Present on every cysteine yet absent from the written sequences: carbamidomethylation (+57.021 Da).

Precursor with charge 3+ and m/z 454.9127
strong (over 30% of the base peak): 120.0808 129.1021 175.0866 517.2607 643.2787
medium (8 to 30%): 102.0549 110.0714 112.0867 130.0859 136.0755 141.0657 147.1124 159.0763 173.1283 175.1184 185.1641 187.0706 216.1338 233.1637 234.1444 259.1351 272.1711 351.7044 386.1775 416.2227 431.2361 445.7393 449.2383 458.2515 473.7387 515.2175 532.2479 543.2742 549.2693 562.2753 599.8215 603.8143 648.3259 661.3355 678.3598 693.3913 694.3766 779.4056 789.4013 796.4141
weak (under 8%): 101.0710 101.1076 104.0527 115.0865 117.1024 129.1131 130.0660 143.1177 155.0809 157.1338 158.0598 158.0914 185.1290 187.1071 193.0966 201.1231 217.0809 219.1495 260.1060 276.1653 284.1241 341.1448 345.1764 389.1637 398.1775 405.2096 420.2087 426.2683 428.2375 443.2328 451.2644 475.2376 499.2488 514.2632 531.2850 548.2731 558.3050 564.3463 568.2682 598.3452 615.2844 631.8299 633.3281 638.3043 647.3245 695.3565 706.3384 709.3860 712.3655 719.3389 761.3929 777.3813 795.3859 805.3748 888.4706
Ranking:
- FLRDESGLNRR	0.98
Modified residues: none
Chemical formula: C57H95N21O18
Error: -0.1 ppm
Intensity explained: 23%
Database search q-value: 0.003
Protein: Septin (100114230, A0A7M7M2C1)
Taxon: Nasonia vitripennis
Precursor neutral mass: 1361.716 Da
Stretches of unproven order: F1-R3, S6-G7, L8-R10
Matched peaks:
  102.0549 immonium E
  112.0867 immonium R-NH3
  120.0808 immonium F
  129.1131 immonium R
  158.0914 y1-NH3
  175.1184 y1
  233.1637 a2
  351.7044 y6++
  416.2227 y7++
  428.2375 y3-NH3
  449.2383 prec-NH3+++
  473.7387 y8++
  514.2632 int. LRDE
  543.2742 y9-NH3++
  598.3452 y5-NH3
  599.8215 y10-NH3++
  661.3355 b5
  805.3748 b7

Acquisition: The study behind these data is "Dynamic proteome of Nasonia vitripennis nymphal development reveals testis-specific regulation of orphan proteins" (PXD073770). Source species: Nasonia vitripennis. enzyme=trypsin. Measured on Q Exactive HF.